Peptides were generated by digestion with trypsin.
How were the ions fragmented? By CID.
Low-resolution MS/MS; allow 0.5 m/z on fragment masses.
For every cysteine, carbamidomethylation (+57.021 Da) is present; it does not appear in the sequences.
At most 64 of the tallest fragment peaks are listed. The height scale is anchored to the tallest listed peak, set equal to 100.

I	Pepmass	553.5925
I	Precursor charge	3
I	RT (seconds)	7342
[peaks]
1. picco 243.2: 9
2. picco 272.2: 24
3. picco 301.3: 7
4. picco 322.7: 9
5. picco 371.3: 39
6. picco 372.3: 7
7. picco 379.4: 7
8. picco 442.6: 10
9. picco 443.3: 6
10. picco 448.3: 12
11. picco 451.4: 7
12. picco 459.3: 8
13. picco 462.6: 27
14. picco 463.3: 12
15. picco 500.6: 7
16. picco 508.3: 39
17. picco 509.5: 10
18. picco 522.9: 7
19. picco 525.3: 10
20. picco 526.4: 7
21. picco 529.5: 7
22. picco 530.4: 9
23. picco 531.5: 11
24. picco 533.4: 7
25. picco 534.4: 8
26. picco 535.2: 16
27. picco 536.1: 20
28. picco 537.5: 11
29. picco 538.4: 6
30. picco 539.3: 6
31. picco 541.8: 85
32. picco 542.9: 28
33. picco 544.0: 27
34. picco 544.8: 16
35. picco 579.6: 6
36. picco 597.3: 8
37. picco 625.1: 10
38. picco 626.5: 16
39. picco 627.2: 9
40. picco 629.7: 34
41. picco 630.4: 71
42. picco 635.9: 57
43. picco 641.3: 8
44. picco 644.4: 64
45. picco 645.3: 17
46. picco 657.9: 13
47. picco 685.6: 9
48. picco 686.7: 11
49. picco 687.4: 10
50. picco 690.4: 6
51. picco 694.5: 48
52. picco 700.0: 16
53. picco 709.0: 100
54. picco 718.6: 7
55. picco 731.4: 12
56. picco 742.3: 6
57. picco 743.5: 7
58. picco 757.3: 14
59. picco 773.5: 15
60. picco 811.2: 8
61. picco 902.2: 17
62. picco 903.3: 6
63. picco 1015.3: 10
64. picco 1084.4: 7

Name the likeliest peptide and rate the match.
* QFSDYTCLSWVPR (99%)

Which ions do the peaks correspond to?
272.2 (y2) | 371.3 (y3) | 644.4 (y5) | 322.7 (y5 2+) | 379.4 (y6 2+) | 459.3 (y7 2+) | 641.3 (b5) | 742.3 (b6) | 902.2 (b7) | 1015.3 (b8) | 508.3 (b8 2+) | 694.5 (b11 2+) | 442.6 (b7-H2O 2+) | 1084.4 (b9-H2O) | 635.9 (b10-H2O 2+) | 685.6 (b11-H2O 2+) | 372.3 (y3 isotope) | 645.3 (y5 isotope) | 903.3 (b7 isotope)